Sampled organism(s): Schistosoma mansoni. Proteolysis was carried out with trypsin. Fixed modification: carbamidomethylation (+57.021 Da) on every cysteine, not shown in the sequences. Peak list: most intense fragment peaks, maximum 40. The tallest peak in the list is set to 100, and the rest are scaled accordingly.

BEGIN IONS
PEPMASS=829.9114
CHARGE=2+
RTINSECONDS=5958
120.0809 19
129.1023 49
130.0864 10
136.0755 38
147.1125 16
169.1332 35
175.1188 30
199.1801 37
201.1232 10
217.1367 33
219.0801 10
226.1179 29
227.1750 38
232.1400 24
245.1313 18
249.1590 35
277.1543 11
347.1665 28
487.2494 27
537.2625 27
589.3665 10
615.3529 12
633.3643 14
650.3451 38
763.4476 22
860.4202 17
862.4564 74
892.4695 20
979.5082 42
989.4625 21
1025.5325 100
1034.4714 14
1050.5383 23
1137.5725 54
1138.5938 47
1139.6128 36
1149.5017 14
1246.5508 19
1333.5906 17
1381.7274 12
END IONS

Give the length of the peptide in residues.
16 residues in total.

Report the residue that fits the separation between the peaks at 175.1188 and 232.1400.
The distance between the peaks is 57.0212, which fits the residue mass of glycine (G), 57.0215.

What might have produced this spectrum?
LLVSPDGDVTVTN[Deamidated]DGR (highly likely)

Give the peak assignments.
175.1188  y1+
199.1801  a2+
227.1750  b2+
232.1400  y2+
347.1665  y3+
979.5082  b10-H2O+
1034.4714  y10+
1149.5017  y11+
1246.5508  y12+
1333.5906  y13+

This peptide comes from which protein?
T-complex protein 1 subunit epsilon (G4VF75), residues 65 to 80.

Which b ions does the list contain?
b2.

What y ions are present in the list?
y1, y2, y3, y10, y11, y12 and y13.